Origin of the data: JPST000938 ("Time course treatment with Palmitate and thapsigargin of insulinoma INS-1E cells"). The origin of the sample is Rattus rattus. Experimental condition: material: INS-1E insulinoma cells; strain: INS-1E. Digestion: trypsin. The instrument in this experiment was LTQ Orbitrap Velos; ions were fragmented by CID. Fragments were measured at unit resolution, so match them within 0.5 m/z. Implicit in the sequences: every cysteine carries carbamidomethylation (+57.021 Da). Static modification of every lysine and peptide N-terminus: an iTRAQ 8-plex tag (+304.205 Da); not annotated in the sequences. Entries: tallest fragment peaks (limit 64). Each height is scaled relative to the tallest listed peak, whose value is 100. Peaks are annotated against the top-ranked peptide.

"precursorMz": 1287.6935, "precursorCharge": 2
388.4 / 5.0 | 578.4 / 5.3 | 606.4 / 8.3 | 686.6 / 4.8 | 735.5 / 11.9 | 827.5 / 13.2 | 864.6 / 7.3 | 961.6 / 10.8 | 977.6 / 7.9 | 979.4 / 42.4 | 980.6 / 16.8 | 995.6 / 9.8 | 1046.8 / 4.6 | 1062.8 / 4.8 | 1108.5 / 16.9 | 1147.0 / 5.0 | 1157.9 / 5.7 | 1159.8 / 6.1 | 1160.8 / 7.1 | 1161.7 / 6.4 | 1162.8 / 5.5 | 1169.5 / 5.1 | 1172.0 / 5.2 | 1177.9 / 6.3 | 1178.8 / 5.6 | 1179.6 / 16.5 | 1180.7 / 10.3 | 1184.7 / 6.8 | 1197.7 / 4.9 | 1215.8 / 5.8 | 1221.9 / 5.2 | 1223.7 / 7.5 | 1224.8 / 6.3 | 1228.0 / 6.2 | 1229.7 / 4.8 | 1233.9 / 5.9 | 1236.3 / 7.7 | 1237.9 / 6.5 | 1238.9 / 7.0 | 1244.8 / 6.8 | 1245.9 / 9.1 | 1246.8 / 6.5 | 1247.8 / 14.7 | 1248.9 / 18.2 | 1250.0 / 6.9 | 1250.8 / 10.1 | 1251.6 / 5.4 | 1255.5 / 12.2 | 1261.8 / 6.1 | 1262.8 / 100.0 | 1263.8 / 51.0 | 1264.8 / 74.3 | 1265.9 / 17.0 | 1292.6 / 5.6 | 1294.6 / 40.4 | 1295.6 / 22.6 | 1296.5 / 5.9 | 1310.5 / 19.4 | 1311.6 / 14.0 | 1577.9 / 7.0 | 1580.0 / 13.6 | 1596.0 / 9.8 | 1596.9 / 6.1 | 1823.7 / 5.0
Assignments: no assignments
Best hit: unidentified
Neutral mass: 2573.372 Da